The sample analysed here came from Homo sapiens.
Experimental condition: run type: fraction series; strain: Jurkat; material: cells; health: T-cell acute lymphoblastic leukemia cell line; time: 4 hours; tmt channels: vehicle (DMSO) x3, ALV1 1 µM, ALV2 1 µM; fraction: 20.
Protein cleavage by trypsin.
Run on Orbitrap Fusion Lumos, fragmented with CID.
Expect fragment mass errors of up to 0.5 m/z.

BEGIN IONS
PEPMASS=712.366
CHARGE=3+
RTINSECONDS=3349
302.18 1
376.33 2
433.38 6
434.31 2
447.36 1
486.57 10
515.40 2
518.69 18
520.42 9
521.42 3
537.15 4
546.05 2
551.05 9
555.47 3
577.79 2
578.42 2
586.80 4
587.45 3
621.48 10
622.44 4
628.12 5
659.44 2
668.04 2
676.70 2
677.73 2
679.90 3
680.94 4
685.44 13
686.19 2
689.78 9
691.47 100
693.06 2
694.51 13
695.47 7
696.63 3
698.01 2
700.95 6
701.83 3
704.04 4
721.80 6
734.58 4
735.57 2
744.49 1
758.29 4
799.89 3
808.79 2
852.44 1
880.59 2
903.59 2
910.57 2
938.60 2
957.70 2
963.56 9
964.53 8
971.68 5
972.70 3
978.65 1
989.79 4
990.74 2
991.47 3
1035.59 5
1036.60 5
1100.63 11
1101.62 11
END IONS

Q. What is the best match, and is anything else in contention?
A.
1. [TMT6plex]-TFSEPGDHPGM[Oxidation]LTSGK[TMT6plex]: 0.99

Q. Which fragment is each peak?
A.
| m/z | ion |
|---|---|
| 518.69 | y8++ or y13-H2O+++ |
| 694.51 | b4+ |
| 1100.63 | b8+ |
| 621.48 | y4+ |
| 963.56 | b7+ |
| 520.42 | y3+ |
| 551.05 | b8++ |
| 695.47 | b4+ M+1 |
| 433.38 | y2+ |
| 1035.59 | y8+ |
| 628.12 | b10++ |
| 734.58 | y5+ |
| 622.44 | y4+ M+1 |
| 521.42 | y3+ M+1 |
| 434.31 | y2+ M+1 |
| 880.59 | b15++ |
| 735.57 | y5+ M+1 |